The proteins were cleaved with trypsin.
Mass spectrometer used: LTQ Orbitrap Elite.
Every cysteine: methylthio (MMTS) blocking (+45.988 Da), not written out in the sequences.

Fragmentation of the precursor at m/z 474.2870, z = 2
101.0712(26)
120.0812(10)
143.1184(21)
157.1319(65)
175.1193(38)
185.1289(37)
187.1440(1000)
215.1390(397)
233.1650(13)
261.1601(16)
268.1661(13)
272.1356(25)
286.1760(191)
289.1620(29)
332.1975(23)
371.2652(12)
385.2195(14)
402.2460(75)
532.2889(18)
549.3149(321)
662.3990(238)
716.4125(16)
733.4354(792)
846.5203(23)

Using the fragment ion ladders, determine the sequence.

At charge 2+, a precursor m/z of 474.2870 gives a neutral mass of 946.559 Da.

y ions read from the C-terminal end; the starting point is water plus a proton (19.018):
y1 175.1193: +156.1015 = R
y2 289.1620: +114.0427 = N
y3 402.2460: +113.0840 = L/I
y4 549.3149: +147.0689 = F
y5 662.3990: +113.0841 = L/I
y6 733.4354: +71.0364 = A
y7 846.5203: +113.0849 = L/I
Gap from the last y ion to MH+: 101.05 = T

b-ion ladder, read starting at the N-terminus, from a single proton (1.007):
b2 215.1390: +214.1317 = possibly L/I + T (order not shown)
b3 286.1760: +71.0370 = A

Peptide matched to the spectrum: TLAIFLNR, computed mass 946.560 Da. Note that the steps do not separate L from I.

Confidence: high
Fragment assignments: 175.12 [y1] | 289.16 [y2] | 402.25 [y3] | 549.31 [y4] | 662.40 [y5] | 733.44 [y6] | 846.52 [y7] | 215.14 [b2] | 286.18 [b3] | 272.14 [y2-NH3] | 385.22 [y3-NH3] | 532.29 [y4-NH3] | 716.41 [y6-NH3] | 268.17 [b3-H2O] | 187.14 [a2] | 157.13 [int LA-CO] | 185.13 [int LA] | 233.17 [int IF-CO] | 261.16 [int IF] | 332.20 [int AIF] | 120.08 [imm. F]